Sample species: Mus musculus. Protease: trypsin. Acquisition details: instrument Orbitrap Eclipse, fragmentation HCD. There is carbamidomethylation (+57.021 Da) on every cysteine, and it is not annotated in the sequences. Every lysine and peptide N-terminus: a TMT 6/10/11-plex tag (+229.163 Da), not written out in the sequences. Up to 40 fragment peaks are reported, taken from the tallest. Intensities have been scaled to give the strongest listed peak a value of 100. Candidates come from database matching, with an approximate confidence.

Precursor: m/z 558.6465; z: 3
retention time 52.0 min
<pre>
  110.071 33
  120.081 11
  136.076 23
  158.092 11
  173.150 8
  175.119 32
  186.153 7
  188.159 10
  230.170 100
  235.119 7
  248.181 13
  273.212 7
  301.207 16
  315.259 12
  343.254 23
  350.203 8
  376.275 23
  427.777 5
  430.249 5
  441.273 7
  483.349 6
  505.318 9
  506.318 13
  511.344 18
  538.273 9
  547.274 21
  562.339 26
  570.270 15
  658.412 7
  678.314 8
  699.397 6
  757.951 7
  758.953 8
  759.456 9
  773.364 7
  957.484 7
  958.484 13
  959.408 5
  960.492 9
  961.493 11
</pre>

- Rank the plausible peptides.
  APIFTSEHGEK
Estimated confidence: 99%
Alternatives: none

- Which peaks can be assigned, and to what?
  376.275 y1, 505.318 y2, 562.339 y3, 699.397 y4, 350.203 y4++, 301.207 b1, 511.344 b3, 658.412 b4, 759.456 b5, 273.212 a1, 483.349 a3, 110.071 imm(H), 120.081 imm(F), 230.170 intact tag

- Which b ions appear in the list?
  b1, b3, b4 and b5.

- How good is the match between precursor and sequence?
  Using the theoretical m/z of 558.6469, one obtains an error of -0.8 ppm.

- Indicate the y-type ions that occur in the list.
  y1, y2, y3 and y4.

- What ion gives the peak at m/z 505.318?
  The annotation at m/z 505.318 is y2, which stands for the last 2 residues (EK), charge 1+.